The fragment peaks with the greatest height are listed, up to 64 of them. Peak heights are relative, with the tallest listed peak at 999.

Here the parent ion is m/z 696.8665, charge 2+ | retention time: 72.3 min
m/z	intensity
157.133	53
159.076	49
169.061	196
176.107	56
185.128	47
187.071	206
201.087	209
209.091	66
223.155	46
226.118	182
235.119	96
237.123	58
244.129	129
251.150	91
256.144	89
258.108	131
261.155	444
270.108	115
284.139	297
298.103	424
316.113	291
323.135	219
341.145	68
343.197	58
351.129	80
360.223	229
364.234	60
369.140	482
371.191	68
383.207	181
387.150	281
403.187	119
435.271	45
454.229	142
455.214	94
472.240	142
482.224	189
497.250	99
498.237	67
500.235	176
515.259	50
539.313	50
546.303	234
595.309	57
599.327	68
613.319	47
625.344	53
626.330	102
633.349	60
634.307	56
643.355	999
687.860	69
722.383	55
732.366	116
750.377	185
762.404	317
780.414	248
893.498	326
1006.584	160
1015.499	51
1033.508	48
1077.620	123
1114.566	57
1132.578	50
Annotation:
  261.155 y2
  360.223 y3
  546.303 y4
  643.355 y5
  780.414 y6
  893.498 y7
  1006.584 y8
  1077.620 y9
  539.313 y9 2+
  187.071 b2
  316.113 b3
  387.150 b4
  500.235 b5
  613.319 b6
  750.377 b7
  1033.508 b9
  1132.578 b10
  244.129 y2-NH3
  343.197 y3-NH3
  626.330 y5-NH3
  169.061 b2-H2O
  298.103 b3-H2O
  369.140 b4-H2O
  482.224 b5-H2O
  595.309 b6-H2O
  732.366 b7-H2O
  1015.499 b9-H2O
  1114.566 b10-H2O
  159.076 a2
  472.240 a5
  722.383 a7
  687.860 precursor-H2O 2+
  157.133 int. AI-CO
  185.128 int. AI
  201.087 int. EA
  223.155 int. IH-CO
  235.119 int. HP
  251.150 int. IH
  256.144 int. PW-CO
  258.108 int. GEA
  284.139 int. PW
  364.234 int. IIH
  371.191 int. GEAI
  383.207 int. PWV
  435.271 int. AIIH
  497.250 int. PWVN
Hits:
1. EGEAIIHPWVNK, 99%
Theoretical neutral mass: 1391.7197 Da; Error: -0.9 ppm; Bond coverage: 9 of 11; Source protein: Protein translocase subunit SecA 1 (secA1, Q5LWK0); Taxon: Ruegeria pomeroyi; Neutral mass: 1391.718 Da

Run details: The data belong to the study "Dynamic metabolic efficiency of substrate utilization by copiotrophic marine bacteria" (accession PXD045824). Species in the dataset: Alteromonas macleodii and Ruegeria pomeroyi DSS-3. Sample details: strain: DSS-3; material: cells; medium: glucose + acetate. Protease used: trypsin. MS used: Orbitrap Fusion.